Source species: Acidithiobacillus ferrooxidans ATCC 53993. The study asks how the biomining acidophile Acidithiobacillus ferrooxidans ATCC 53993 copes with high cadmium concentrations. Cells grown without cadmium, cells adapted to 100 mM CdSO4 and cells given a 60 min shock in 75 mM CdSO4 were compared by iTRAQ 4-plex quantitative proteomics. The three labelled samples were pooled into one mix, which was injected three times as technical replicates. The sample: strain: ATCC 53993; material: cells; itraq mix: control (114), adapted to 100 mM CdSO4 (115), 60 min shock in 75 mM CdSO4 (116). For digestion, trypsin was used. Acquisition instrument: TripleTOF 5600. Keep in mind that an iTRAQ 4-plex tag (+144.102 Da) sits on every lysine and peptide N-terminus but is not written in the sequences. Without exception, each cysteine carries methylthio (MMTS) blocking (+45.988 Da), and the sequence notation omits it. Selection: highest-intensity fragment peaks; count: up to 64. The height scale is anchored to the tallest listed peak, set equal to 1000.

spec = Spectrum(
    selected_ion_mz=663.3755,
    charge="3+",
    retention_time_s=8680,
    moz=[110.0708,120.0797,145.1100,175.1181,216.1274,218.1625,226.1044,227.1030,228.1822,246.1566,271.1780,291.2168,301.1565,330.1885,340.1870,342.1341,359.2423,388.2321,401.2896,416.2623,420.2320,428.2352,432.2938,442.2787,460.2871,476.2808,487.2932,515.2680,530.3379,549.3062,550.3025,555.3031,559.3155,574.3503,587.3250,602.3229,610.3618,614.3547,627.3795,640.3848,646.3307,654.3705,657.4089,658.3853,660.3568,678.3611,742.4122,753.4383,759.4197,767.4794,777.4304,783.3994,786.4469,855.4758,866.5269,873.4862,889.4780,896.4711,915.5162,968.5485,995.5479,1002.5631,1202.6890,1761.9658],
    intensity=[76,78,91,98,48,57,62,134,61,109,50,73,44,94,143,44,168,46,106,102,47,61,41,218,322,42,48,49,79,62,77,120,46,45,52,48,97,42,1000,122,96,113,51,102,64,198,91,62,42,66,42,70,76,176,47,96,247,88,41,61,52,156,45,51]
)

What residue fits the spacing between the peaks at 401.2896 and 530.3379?
The peaks are 129.0483 apart, matching glutamate (E) with residue mass 129.0426.

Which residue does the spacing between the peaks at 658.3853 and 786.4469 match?
The peaks are 128.0616 apart, matching glutamine (Q) with residue mass 128.0586.

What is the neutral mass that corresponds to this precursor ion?
Mass (neutral) 1987.105 Da, computed as (m/z − 1.00728) × 3.

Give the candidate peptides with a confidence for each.
TITPTQSLIFDPELIR (prob. 0.99)

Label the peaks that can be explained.
120.0797 = imm. F, 145.1100 = intact tag, 175.1181 = y1, 218.1625 = a1, 227.1030 = PE internal, 246.1566 = b1, 271.1780 = y2-NH3, 340.1870 = PEL internal, 359.2423 = b2, 401.2896 = y3, 432.2938 = a3, 442.2787 = b3-H2O, 460.2871 = b3, 530.3379 = y4, 610.3618 = y5-NH3, 627.3795 = y5, 640.3848 = b5-H2O, 658.3853 = b5, 742.4122 = y6, 786.4469 = b6, 855.4758 = b7-H2O, 873.4862 = b7, 889.4780 = y7, 968.5485 = b8-H2O, 1002.5631 = y8, 1202.6890 = y10

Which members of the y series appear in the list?
y1, y3, y4, y5, y6, y7, y8 and y10.

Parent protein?
Coproporphyrinogen-III oxidase (hemN, A0A2W1K714), residues 2 to 17.